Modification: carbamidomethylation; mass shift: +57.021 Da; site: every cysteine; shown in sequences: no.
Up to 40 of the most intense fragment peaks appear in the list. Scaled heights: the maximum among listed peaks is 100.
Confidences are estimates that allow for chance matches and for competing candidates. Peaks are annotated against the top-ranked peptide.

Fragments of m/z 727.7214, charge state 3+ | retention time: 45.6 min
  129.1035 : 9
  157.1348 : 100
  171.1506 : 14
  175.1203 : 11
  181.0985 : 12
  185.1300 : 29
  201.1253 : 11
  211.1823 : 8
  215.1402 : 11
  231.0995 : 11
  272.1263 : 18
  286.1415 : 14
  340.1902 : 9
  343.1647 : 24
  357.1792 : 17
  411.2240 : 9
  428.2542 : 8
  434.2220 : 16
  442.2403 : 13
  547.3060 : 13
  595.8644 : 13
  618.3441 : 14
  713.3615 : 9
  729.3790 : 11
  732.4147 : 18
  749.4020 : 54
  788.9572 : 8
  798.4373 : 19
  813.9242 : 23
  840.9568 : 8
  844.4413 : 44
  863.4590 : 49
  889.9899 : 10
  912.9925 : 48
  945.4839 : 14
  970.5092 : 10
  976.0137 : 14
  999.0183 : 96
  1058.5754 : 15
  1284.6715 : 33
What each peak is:
157.1348,a2
999.0183,y19^2
749.4020,y14^2
863.4590,y16^2
912.9925,y17^2
1284.6715,y12
185.1300,b2
813.9242,y15^2
357.1792,b4
1058.5754,y10
175.1203,y1
970.5092,y18^2
Best candidate: AIGDVVEGRPELTPIAIM(ox)AGR
Match probability: 85%
Also possible: -
Mods: oxidation on M18 | Molecular formula: C94H161N27O30S | Matched intensity: 56% | Bonds covered: 9 of 20 | Taxon: Homo sapiens | Observed mass: 2180.142 Da

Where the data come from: Organism of origin: Homo sapiens. Peptides were fragmented with HCD.